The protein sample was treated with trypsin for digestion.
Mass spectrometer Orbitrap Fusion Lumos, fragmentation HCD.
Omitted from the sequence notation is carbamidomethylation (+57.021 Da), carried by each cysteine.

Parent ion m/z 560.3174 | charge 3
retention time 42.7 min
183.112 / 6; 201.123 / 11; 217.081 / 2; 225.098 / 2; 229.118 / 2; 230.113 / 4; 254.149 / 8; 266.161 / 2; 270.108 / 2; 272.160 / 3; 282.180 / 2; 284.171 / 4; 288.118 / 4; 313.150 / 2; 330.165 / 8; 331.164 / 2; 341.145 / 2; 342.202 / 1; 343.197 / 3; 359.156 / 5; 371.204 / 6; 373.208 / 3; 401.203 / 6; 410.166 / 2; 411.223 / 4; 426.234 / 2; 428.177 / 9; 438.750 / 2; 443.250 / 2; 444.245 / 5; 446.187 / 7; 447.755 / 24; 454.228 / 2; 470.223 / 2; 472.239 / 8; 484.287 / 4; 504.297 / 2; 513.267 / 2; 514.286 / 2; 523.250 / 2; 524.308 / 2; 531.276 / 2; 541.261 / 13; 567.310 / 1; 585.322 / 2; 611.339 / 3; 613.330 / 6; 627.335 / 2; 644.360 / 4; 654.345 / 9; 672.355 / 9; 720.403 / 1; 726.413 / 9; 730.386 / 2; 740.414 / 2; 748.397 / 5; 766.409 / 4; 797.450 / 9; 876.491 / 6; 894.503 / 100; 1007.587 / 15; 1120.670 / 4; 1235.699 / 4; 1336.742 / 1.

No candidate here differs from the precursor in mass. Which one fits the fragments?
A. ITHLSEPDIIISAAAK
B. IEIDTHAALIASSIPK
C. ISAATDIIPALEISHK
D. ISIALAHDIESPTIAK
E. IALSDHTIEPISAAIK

Answer: C
The number of matched b and y ions is 0 for A, 1 for B, 18 for C, 3 for D and 1 for E.

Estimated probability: 0.99
Ion assignments:
183.112  b2-18
201.123  b2
217.081  int TD
225.098  int SH
229.118  int DI
230.113  int SAA
254.149  b3-18
266.161  y2-18
270.108  int ATD-18
272.160  b3
282.180  int IPA
284.171  y2
288.118  int ATD
330.165  int TDI
342.202  int DII
343.197  b4
359.156  int AATD
371.204  y3
401.203  int ATDI
411.223  int PALE
426.234  b5-18
438.750  y8-18^2
443.250  int TDII
444.245  b5
447.755  y8^2
484.287  y4
504.297  y9^2
524.308  int PALEI
541.261  b6-18
611.339  int PALEIS
613.330  y5
644.360  a7
654.345  b7-18
672.355  b7
726.413  y6
797.450  y7
876.491  y8-18
894.503  y8
1007.587  y9
1120.670  y10
1235.699  y11
1336.742  y12